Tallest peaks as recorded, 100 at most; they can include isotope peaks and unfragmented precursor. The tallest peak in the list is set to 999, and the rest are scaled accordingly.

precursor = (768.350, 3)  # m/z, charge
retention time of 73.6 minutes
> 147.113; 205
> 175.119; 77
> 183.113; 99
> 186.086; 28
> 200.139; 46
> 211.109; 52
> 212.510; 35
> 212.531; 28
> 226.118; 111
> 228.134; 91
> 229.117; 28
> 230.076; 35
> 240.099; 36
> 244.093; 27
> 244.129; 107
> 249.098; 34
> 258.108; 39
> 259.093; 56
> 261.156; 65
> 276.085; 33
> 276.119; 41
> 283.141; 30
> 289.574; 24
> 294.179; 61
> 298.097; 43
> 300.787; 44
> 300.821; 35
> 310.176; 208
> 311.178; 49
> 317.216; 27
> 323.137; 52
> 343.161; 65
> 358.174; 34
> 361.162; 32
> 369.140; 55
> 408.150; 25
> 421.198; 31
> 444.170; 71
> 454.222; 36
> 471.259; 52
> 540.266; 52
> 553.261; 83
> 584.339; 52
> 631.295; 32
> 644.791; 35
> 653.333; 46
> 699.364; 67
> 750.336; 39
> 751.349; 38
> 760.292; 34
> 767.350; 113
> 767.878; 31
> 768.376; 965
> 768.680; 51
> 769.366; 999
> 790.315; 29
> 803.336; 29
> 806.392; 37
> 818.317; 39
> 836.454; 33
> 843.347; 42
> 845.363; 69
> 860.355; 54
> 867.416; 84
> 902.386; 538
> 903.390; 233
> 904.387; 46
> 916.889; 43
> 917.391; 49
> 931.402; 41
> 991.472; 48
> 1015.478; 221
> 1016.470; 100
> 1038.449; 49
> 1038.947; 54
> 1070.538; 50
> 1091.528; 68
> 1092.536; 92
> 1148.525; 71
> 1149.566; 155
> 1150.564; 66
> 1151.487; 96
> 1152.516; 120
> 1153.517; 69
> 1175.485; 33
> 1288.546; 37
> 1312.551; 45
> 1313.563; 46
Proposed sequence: LNDKLDYEC[Carbamidomethyl]HIGYENEYK [0.99]
Modified residues: carbamidomethylation on C9 | Calculated mass: 2302.0212 Da | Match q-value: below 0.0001 | From protein: Complement factor H (Cfh, Q91YB6) | Position in protein: 528-545 | Protein's organism: Rattus norvegicus | Observed mass: 2302.028 Da | Residues the ladder does not order: L1-N2, Y7-E8, Y13-E14, N15-E16
Assignments:
ion	m/z
y1+ +K	147.113
y2+ +Y	310.176
y4+ +NE	553.261
y6+ +YE	845.363
y7+ +G	902.386
y8+ +I	1015.478
y9+ +H	1152.516
y10+ +C[Carbamidomethyl]	1312.551
y13++ +DYE	860.355
y14++ +L	916.889
y16++ +DK	1038.449
b2+ +LN	228.134
b3+ +D	343.161
b4+ +K	471.259
b5+ +L	584.339
b6+ +D	699.364
b8+ +YE	991.472
b9+ +C[Carbamidomethyl]	1151.487
b10+ +H	1288.546
b10++	644.791
b2-NH3+	211.109
b4-NH3+	454.222
a2+	200.139
int LD	229.117
int ND	230.076
int EN	244.093
int DK	244.129
int C[Carbamidomethyl]H	298.097
int NDK	358.174
y2+ isotope	311.178
y7+ isotope	903.390
y7+ 2nd isotope	904.387
y14++ isotope	917.391
y16++ isotope	1038.947
y9+ isotope	1153.517
y10+ isotope	1313.563

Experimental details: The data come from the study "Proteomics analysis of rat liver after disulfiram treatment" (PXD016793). Biological source: Rattus norvegicus. Sample conditions: strain: Sprague-Dawley; material: liver; treatment: none (standard diet alone); dose: 0 mg/kg body weight; medium: standard diet; time: 12 weeks. The sample was digested using trypsin. The mass spectrometer used was Q Exactive, with HCD as the fragmentation method.